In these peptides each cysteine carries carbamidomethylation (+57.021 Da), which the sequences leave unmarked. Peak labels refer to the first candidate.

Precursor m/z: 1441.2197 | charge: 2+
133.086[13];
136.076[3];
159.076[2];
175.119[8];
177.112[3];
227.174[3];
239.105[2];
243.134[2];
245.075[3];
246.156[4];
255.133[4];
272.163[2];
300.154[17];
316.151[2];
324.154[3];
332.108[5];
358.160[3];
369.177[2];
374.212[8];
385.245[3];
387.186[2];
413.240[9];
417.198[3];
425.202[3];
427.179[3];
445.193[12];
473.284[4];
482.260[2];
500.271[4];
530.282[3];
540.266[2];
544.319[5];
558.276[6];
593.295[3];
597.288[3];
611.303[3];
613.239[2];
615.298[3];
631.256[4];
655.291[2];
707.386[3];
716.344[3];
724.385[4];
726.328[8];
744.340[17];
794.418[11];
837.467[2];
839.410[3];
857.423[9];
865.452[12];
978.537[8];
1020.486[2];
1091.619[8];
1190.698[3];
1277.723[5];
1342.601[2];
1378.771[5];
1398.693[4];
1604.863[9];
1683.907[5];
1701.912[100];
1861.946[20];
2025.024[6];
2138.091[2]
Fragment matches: 175.12 [y1] | 246.16 [y2] | 374.21 [y3] | 473.28 [y4] | 544.32 [y5] | 707.39 [y6] | 794.42 [y7] | 865.45 [y8] | 978.54 [y9] | 1091.62 [y10] | 1190.70 [y11] | 1277.72 [y12] | 1378.77 [y13] | 1604.86 [y15] | 1701.91 [y16] | 1861.95 [y17] | 2025.02 [y18] | 2138.09 [y19] | 300.15 [b3] | 413.24 [b4] | 500.27 [b5] | 615.30 [b6] | 744.34 [b7] | 857.42 [b8] | 1020.49 [b9] | 1683.91 [y16-H2O] | 482.26 [b5-H2O] | 597.29 [b6-H2O] | 726.33 [b7-H2O] | 839.41 [b8-H2O] | 159.08 [a2] | 272.16 [a3] | 385.25 [a4] | 716.34 [a7] | 227.17 [IL internal] | 243.13 [EI internal] | 245.08 [DE internal] | 316.15 [LSD internal] | 324.15 [PPE internal] | 332.11 [SDE internal] | 358.16 [DEI internal] | 417.20 [ETSV internal] | 425.20 [PPET internal] | 445.19 [LSDE internal] | 611.30 [PPETSV internal] | 136.08 [imm. Y]
First choice: N(deam)AILSDEIYCPPETSVLLASYAVQAR
Certainty: 0.98
Competing matches: -
Mods: deamidation on N1 | Formula: C127H201N31O43S | Backbone bonds with an ion: 22 of 25 | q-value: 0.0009 | Observed mass: 2880.425 Da

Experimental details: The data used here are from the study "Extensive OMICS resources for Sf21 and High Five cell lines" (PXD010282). The study covers Spodoptera frugiperda and Trichoplusia ni. The protein sample was treated with trypsin for digestion. The peak lists were processed by MaxQuant, which moves fragments of known charge to their 1+ m/z.